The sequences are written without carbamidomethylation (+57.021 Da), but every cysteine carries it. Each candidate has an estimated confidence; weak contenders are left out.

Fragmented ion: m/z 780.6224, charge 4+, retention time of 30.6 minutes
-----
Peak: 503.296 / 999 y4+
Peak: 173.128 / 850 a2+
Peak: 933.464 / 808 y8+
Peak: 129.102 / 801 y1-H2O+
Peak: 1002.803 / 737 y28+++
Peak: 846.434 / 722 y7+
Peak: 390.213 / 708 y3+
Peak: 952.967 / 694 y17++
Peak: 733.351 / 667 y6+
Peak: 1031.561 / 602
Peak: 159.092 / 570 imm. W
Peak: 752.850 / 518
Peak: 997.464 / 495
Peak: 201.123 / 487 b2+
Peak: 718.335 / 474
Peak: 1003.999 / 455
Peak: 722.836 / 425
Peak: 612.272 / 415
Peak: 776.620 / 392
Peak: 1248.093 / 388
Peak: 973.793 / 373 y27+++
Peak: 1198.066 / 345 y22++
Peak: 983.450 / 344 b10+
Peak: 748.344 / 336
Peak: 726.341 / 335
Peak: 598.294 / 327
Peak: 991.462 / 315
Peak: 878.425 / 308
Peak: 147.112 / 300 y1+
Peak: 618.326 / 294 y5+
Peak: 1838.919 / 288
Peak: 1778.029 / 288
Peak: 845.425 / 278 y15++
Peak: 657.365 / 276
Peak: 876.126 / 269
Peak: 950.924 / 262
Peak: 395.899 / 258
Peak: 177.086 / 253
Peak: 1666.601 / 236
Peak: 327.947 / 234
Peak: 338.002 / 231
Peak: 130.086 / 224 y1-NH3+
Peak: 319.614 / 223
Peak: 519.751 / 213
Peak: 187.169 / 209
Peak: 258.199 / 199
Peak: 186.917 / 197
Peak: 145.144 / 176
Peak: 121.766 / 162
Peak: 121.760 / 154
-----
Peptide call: ISSSNHVGNSMTSQNKGDVDKSIDDIGWK, 0.90
Modified residues: none
Elemental formula: C129H207N39O49S
Precursor mass error: -0.7 ppm
Explained intensity: 51%
Observed mass: 3118.460 Da

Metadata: Digest: trypsin. Instrument used: Orbitrap Fusion.